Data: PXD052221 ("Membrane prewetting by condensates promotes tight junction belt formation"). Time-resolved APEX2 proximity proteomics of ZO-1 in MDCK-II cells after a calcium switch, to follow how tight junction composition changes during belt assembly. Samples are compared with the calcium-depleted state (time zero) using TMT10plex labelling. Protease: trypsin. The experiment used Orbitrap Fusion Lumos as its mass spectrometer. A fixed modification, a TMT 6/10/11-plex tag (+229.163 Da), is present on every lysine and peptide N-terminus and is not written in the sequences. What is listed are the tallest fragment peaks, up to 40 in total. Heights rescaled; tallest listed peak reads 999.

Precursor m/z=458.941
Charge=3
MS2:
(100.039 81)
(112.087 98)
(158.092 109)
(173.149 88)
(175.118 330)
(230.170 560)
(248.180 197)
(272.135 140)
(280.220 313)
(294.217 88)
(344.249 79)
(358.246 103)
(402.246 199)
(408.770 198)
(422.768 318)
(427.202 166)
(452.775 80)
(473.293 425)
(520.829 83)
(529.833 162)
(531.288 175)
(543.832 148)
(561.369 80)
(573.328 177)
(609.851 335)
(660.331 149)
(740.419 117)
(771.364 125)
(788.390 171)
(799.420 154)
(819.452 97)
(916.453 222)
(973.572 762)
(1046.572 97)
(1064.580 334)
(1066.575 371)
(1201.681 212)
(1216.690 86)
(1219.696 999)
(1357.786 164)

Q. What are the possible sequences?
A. KQEELNR, 0.99

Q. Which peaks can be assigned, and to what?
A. 175.12 y1, 402.25 y3, 531.29 y4, 660.33 y5, 788.39 y6, 294.22 b1++, 358.25 b2++, 422.77 b3++, 973.57 b4, 543.83 b5++, 158.09 y1-NH3, 272.14 y2-NH3, 771.36 y6-NH3, 112.09 imm. R-NH3, 230.17 tag ion

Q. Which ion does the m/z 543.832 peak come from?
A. mz=543.832; ion=b5++; description=the first 5 residues (KQEEL), charge 2+